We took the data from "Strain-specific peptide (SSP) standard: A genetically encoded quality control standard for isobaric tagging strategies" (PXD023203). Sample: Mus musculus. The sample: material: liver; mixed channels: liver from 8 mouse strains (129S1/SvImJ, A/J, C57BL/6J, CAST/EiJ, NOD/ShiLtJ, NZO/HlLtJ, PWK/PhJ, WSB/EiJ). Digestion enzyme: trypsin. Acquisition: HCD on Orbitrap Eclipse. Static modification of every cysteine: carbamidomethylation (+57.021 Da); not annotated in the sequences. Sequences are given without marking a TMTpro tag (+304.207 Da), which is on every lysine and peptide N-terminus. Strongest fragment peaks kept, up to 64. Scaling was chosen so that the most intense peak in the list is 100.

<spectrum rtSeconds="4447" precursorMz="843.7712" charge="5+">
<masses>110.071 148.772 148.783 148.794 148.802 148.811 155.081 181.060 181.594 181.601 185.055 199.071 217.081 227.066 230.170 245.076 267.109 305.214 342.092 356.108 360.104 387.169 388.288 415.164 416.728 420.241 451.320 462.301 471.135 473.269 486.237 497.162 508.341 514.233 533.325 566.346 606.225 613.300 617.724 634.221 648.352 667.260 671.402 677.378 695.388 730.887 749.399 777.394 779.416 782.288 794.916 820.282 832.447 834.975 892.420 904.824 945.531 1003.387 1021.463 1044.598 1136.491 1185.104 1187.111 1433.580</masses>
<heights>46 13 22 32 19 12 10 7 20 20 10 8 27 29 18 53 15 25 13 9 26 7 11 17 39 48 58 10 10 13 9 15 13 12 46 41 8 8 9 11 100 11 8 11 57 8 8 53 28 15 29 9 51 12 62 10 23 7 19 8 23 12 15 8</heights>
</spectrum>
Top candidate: DLDEDEDEDEDDVGEHEDDHPGMEVVLHEDK
Reliability: 99%
Calculated mass: 4213.8163 Da; Mass error: +0.8 ppm; Cleavages seen: 15 of 30; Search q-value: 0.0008; Species: Mus musculus; Order not shown by the fragments: E8-H20, G22-V25
Peaks accounted for: b3 (648.352), b5 (892.420), y1 (451.320), y3 (695.388), internal DE (245.076), b4 (777.394), y4 (832.447), b1 (420.241), imm. H (110.071), b2 (533.325), y2 (566.346), y4++ (416.728), internal DE-H2O (227.066), y11++ (779.416), internal DE-CO (217.081), internal DED (360.104), tag ion (305.214), y5 (945.531), b7 (1136.491), b6 (1021.463), internal PGME (415.164), internal EH (267.109), internal HEDD (497.162), y5++ (473.269), internal DED-H2O (342.092), internal PGMEV (514.233), y3-H2O (677.378), internal PG (155.081), y6 (1044.598), a4 (749.399), y10++ (730.887), internal PGMEVV (613.300)